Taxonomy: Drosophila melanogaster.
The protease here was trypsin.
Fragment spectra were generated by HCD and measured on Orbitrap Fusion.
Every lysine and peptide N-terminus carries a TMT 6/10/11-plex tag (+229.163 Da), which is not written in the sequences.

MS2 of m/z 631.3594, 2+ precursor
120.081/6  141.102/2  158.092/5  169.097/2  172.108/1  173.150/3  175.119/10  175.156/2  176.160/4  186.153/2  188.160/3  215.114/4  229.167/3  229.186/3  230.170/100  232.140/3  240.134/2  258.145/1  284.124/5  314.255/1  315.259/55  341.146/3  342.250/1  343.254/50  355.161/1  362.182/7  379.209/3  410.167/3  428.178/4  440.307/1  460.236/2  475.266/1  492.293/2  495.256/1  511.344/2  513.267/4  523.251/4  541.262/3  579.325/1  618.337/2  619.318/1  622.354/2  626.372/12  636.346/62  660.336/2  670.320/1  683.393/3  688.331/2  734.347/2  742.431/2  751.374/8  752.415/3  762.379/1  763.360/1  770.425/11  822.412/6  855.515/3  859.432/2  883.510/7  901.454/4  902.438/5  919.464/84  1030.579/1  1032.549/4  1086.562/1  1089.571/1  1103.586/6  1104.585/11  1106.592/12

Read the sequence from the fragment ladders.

A precursor at m/z 631.3594 with charge 2+ means a neutral mass of 1260.704 Da.

y ions in order from the C-terminus, measured from water plus a proton (19.018):
y1 175.119: +156.101 = R
y2 232.140: +57.021 = G
y3 379.209: +147.069 = F
y4 492.293: +113.084 = L/I
y5 579.325: +87.032 = S
y6 636.346: +57.021 = G
y7 751.374: +115.028 = D
y8 822.412: +71.038 = A
y9 919.464: +97.052 = P
From the last y ion to the intact peptide (MH+): 342.25 = L/I with the terminal +229.16

Here is the b series, read from the N-terminus and starting from a proton (1.007):
b1 343.254: +342.247 = L/I with the terminal +229.16
b2 440.307: +97.053 = P
b3 511.344: +71.037 = A
b4 626.372: +115.028 = D
b5 683.393: +57.021 = G
b6 770.425: +87.032 = S
b7 883.510: +113.085 = L/I
b8 1030.579: +147.069 = F
(MH+ - H2O) less the final b ion: 213.12 = a gap that fits G + R, or N + V (order open)

So the match is IPADGSLFGR, and its mass works out to 1260.703 Da. Telling L from I takes more than these masses.

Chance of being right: 0.99
Annotated peaks: whole tag 230.170, y9 919.464, y6 636.346, a1 315.259, b1 343.254, b4 626.372, b6 770.425, y1 175.119, y7 751.374, y3-NH3 362.182, b7 883.510, imm. F 120.081, y8 822.412, y9-NH3 902.438, int PAD 284.124, y1-NH3 158.092, y9-H2O 901.454, y2-NH3 215.114, int PADGS 428.178, b6-H2O 752.415, y3 379.209, b5 683.393, int PADGSL 541.262, y2 232.140, int PADG 341.146, a7 855.515, y6-H2O 618.337, int GSL-H2O 240.134, b3 511.344, a6 742.431, y4 492.293, y9++ 460.236, int PA-CO 141.102, y7-NH3 734.347, int PA 169.097, precursor-H2O++ 622.354, y5 579.325, int GSL 258.145, y6-NH3 619.318, b8 1030.579, y4-NH3 475.266, b2 440.307